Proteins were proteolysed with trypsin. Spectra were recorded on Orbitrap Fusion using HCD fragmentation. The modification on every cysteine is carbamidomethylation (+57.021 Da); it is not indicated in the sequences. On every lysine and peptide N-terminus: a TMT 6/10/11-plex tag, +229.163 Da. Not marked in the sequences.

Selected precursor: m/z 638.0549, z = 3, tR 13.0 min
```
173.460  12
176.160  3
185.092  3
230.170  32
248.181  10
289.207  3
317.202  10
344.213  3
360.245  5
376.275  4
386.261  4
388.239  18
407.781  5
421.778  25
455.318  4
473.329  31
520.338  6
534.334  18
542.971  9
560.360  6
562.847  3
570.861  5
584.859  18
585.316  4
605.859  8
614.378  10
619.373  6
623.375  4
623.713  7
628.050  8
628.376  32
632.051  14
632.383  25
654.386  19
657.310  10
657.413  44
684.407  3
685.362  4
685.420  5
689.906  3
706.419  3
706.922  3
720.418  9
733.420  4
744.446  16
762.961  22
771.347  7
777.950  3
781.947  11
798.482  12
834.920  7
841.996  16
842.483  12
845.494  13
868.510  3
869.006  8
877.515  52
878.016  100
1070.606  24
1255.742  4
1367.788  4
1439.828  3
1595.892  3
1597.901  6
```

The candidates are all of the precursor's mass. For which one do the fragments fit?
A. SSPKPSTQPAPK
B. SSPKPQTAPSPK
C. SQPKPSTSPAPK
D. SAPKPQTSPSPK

D fits best. b and y ions matched to peaks: 6 for A, 10 for B, 6 for C and 18 for D.

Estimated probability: 99%
Peak identities:
mz,ion
657.413,y4+
628.376,b8++
230.170,intact tag
473.329,y2+
421.778,b4++
632.383,precursor-NH3+++
1070.606,y8+
762.961,y10++
388.239,b2+
534.334,b6++
584.859,b7++
744.446,y5+
632.051,precursor-H2O+++
845.494,y6+
798.482,y11++
317.202,b1+
720.418,b10++
560.360,y3+
619.373,b8-H2O++
360.245,a2+
455.318,y2-H2O+
1255.742,b8+
376.275,y1+
185.092,internal SP
868.510,internal PKPQTS
1439.828,b10+
289.207,a1+